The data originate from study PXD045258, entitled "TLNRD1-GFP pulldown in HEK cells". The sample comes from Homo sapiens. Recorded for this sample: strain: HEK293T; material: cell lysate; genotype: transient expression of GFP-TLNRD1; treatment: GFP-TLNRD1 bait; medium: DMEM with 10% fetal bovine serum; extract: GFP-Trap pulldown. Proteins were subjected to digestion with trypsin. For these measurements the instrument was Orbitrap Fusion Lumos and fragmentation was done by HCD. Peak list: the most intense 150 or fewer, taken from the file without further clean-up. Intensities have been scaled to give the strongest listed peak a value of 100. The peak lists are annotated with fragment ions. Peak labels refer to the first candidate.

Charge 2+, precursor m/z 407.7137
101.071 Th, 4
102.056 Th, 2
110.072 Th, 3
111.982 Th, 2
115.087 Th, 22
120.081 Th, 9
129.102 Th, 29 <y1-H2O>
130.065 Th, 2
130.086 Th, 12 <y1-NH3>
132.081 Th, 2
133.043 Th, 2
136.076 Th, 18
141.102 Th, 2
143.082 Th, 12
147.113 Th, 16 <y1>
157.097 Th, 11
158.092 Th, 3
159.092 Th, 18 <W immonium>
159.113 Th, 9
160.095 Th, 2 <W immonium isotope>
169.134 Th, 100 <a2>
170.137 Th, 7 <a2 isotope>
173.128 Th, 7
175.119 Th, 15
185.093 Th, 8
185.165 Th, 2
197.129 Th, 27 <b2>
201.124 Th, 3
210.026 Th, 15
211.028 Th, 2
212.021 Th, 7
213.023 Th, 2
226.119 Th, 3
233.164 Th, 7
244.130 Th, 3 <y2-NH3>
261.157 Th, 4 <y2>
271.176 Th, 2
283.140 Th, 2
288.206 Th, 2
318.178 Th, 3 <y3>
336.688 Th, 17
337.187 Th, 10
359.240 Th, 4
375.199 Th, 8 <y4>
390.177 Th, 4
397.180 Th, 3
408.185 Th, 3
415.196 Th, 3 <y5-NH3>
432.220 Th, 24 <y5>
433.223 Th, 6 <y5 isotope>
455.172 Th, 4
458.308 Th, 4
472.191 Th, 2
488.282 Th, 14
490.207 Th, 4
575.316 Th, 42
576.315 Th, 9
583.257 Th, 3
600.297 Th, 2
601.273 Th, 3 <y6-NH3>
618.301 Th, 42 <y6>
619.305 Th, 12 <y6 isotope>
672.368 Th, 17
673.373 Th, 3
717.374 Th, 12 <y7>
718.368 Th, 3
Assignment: PVWGGGNK (prob. 0.99)
Monoisotopic mass: 813.4133 Da
Matched intensity: 51%
Bond coverage: 7 of 7
Source protein: Cysteine and glycine-rich protein 2 (CSRP2, Q16527)
Organism: Homo sapiens
Neutral mass: 813.413 Da